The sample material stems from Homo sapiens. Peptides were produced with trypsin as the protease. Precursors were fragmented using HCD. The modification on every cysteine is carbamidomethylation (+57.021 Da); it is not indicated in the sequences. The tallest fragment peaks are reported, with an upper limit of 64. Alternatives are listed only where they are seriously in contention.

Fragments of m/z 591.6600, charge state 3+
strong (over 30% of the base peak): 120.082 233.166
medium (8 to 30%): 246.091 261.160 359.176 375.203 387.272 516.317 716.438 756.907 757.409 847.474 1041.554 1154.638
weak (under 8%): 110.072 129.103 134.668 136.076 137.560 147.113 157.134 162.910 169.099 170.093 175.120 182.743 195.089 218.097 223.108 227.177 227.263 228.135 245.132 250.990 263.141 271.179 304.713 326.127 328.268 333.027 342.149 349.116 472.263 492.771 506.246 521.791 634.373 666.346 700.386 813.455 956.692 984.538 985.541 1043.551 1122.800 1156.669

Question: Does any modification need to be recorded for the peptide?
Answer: Negative.

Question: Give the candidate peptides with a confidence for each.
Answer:
#1 FINMLLGHMSIEVLR - almost certain, 99%

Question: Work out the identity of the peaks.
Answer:
| m/z | ion |
|---|---|
| 175.120 | y1 +R |
| 387.272 | y3 +VL |
| 516.317 | y4 +E |
| 716.438 | y6 +SI |
| 847.474 | y7 +M |
| 984.538 | y8 +H |
| 492.771 | y8++ |
| 1041.554 | y9 +G |
| 1154.638 | y10 +L |
| 634.373 | y11++ +L |
| 756.907 | y13++ +NM |
| 813.455 | y14++ +I |
| 261.160 | b2 +FI |
| 375.203 | b3 +N |
| 506.246 | b4 +M |
| 271.179 | y2-NH3 |
| 233.166 | a2 |
| 195.089 | int(GH) |
| 218.097 | int(NM-CO) |
| 227.177 | int(LL) |
| 228.135 | int(IN) |
| 245.132 | int(ML) |
| 246.091 | int(NM) |
| 326.127 | int(GHM) |
| 359.176 | int(INM) |
| 472.263 | int(INML) |
| 110.072 | Imm-H |
| 120.082 | Imm-F |